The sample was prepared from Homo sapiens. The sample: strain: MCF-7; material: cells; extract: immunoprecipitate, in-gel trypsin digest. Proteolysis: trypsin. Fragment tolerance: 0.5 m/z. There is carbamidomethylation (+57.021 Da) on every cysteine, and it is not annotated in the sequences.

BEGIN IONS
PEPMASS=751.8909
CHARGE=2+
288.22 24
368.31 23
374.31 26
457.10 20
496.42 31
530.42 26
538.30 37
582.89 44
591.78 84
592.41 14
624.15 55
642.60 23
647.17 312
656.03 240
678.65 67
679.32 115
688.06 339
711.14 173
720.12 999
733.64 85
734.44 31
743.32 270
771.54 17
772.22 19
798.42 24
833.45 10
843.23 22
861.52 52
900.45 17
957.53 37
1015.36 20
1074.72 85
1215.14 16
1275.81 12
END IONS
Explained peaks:
* 642.60 = y6
* 957.53 = y9
* 861.52 = b7
* 1074.72 = b9
* 679.32 = b12++
* 678.65 = y12-H2O++
* 743.32 = prec-H2O++
Interpretation: ELM[Oxidation]RGEEGRPGKK (probable)
Chemical formula: C61H107N21O21S
Theoretical neutral mass: 1501.7671 Da
Error: +0.1 ppm
Intensity explained: 19%
Backbone bonds with an ion: 4 of 12
Source protein: Chromodomain-helicase-DNA-binding protein 4 (CHD4, Q14839)
Organism: Homo sapiens
Neutral mass: 1501.767 Da
Order not shown by the fragments: E1-R4, G5-E7, G8-R9, P10-K12